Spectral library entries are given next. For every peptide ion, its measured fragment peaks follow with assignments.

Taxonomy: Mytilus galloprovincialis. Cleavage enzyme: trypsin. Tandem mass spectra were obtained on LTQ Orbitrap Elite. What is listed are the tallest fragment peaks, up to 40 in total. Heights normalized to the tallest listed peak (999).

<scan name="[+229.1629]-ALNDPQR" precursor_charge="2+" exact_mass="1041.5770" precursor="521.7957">
<mz>110.071 115.087 116.071 132.142 136.076 158.093 175.119 188.160 198.124 226.119 230.170 251.248 255.249 257.255 261.269 273.213 286.151 301.208 303.178 366.179 376.275 382.221 383.204 400.230 414.291 489.822 498.231 500.340 528.335 571.378 643.362 674.238 740.416 742.384 813.421 877.549 884.457 885.454 887.467 936.424</mz>
<abundance>49 28 30 26 39 27 313 39 28 83 415 483 50 490 576 83 60 158 29 28 44 47 181 999 129 25 29 34 158 91 772 27 34 42 46 25 111 229 90 28</abundance>
<ann>"" "" "" "" "" "y1-NH3" "y1" "" "internal PQ-CO" "internal PQ" "whole tag" "" "" "" "" "a1" "y2-NH3" "b1" "y2" "" "" "y3-H2O" "y3-NH3" "y3" "b2" "" "y4-NH3" "a3" "b3" "" "b4" "" "b5" "y6" "" "" "" "" "" ""</ann>
</scan>
ID confidence: 0.99

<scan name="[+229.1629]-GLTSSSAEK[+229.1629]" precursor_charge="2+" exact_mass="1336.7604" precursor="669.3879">
<mz>188.160 230.170 253.242 255.250 255.261 257.255 259.262 261.269 273.213 287.192 301.208 372.281 376.276 400.276 501.324 505.319 576.357 588.355 663.390 675.386 720.371 734.423 750.417 762.420 805.463 833.456 837.454 934.506 938.499 962.500 966.531 980.513 1028.534 1108.605 1162.624 1165.623 1179.641 1180.642 1182.647 1337.766</mz>
<abundance>44 464 999 59 820 672 54 745 41 99 49 108 142 72 85 108 49 80 50 69 46 46 75 114 46 106 138 36 127 123 31 85 32 181 105 68 152 973 480 216</abundance>
<ann>"" "whole tag" "" "" "" "" "" "" "" "b1" "" "a2" "y1" "b2" "b3" "y2" "y3" "b4" "y4" "b5" "" "a6" "y5" "b6" "a7" "b7" "y6" "a8" "y7" "b8" "" "" "" "" "" "" "" "" "" "p"</ann>
</scan>
ID confidence: 0.99

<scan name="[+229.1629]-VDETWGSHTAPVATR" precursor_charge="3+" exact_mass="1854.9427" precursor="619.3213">
<mz>110.070 120.081 159.092 175.119 230.170 251.247 255.261 257.255 261.269 358.229 376.275 543.325 573.307 614.363 674.357 715.409 841.488 917.459 1004.487 1037.609 1078.581 1079.580 1081.593 1083.591</mz>
<abundance>507 264 194 118 384 999 742 581 849 170 143 202 148 214 216 308 198 177 198 176 173 446 568 104</abundance>
<ann>"immonium H" "" "immonium W" "y1" "whole tag" "" "" "" "" "" "" "y5" "b3" "y6" "b4" "y7" "" "b6" "b7" "" "" "" "" ""</ann>
</scan>
ID confidence: 0.99

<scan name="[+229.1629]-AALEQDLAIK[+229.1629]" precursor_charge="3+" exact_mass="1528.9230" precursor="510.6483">
<mz>102.055 110.071 137.811 172.686 175.120 211.059 227.367 230.171 251.248 253.242 257.255 261.269 372.246 376.276 408.517 451.944 474.440 475.347 480.329 485.328 489.360 505.074 515.070 515.225 549.638 560.396 568.332 591.778 614.371 799.846 801.437 820.272 842.823 857.456 868.253 973.087 999.357 1205.825 1225.780 1350.002</mz>
<abundance>288 252 213 215 223 197 202 286 648 345 353 541 663 795 200 295 207 248 265 907 642 242 309 226 213 477 289 237 528 245 261 291 245 999 341 313 297 400 363 330</abundance>
<ann>"immonium E" "" "" "" "" "" "" "whole tag" "" "" "" "" "b2" "y1" "" "" "" "" "" "b3" "y2" "" "" "" "" "y3" "" "" "b4" "" "" "" "" "b6" "" "" "" "" "" ""</ann>
</scan>
ID confidence: 0.99

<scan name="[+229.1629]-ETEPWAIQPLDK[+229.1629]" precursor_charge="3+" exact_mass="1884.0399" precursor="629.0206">
<mz>159.091 183.149 230.170 251.247 255.260 257.255 259.275 261.268 284.140 359.213 376.275 491.302 589.303 604.387 686.355 701.438 795.696 812.470 814.415 827.407 844.439 872.436 915.472 942.585 943.467 948.531 1023.197 1056.557 1076.553 1184.608 1224.910 1251.702 1324.189 1373.564 1455.034 1534.913 1604.385 1607.437 1855.666 1855.940</mz>
<abundance>248 116 347 423 277 267 259 444 126 85 414 361 973 245 262 999 97 150 118 115 209 580 140 84 599 98 85 108 80 85 116 96 93 86 95 100 94 98 97 105</abundance>
<ann>"immonium W" "" "whole tag" "" "" "" "" "" "internal PW" "b1" "y1" "y2" "b3" "y3" "b4" "y4" "" "y5-NH3" "" "" "a5" "b5" "a6" "y6" "b6" "" "" "b7" "" "b8" "" "" "" "" "" "" "" "" "" ""</ann>
</scan>
ID confidence: 0.99